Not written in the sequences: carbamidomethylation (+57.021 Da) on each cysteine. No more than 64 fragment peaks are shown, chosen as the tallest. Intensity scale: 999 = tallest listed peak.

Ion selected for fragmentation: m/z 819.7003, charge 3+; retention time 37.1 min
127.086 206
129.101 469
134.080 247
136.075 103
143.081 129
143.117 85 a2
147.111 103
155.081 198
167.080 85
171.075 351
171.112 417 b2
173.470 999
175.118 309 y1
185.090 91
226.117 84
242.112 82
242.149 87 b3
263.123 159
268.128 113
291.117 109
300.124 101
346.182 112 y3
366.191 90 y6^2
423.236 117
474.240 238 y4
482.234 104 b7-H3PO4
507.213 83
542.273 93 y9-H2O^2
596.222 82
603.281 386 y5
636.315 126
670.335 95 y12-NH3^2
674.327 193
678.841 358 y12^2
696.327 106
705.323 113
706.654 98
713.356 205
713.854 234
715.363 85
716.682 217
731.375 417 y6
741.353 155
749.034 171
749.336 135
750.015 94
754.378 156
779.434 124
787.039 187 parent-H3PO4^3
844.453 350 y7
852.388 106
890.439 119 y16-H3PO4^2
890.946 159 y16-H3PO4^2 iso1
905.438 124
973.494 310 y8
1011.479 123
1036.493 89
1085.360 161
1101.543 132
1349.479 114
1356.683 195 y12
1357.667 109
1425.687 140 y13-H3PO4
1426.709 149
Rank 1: LGAGGGS(+79.97)PEKS(+79.97)PSAQELKEQGNR
Est. probability: 0.99
Modified residues: phosphorylation on S7 and phosphorylation on S11; Monoisotopic mass: 2456.0734 Da; Precursor error: +2.3 ppm; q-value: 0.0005; Species: Homo sapiens; Observed mass: 2456.079 Da

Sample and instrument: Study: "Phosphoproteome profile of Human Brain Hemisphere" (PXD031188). The sample was prepared from Homo sapiens. Recorded for this sample: material: brain, frontal cortex; hemisphere: right; extract: TiO2 phosphopeptide enrichment. Digestion was done with trypsin. Fragmentation by HCD; spectra measured on Orbitrap Fusion.